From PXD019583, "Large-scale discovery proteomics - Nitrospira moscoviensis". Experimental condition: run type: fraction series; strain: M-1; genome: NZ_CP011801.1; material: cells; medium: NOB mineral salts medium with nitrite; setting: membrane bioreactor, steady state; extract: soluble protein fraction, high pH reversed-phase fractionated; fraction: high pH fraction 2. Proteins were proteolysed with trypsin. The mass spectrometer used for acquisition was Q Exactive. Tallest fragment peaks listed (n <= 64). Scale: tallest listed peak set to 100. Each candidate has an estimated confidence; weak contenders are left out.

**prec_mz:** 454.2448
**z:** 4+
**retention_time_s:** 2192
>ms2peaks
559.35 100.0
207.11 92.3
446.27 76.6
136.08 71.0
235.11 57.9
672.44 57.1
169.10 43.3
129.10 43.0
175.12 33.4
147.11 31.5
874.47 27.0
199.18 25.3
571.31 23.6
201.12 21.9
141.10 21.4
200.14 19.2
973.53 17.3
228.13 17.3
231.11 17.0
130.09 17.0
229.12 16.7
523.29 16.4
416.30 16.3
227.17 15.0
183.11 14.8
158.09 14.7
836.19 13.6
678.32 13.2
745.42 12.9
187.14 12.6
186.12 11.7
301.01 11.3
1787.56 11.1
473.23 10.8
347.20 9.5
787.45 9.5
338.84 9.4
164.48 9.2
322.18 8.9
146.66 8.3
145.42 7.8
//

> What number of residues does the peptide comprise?
17 residues long.

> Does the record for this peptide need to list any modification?
No modification to report.

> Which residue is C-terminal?
Lysine, written K.

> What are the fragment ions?
- 147.11: y1
- 416.30: y3
- 745.42: y6
- 874.47: y7
- 973.53: y8
- 571.31: y10(2+)
- 186.12: b2
- 473.23: b5
- 129.10: y1-H2O
- 130.09: y1-NH3
- 200.14: y3-NH3(2+)
- 169.10: b2-NH3

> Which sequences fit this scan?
{"GKATDLSPAVEAEEIRK": 0.99}
Probably co-isolated: AYIIVATR, charge 2, m/z 453.77; its peaks: y1 175.12, b2 235.11, y3 347.20, y4 446.27, y5 559.35, y6 672.44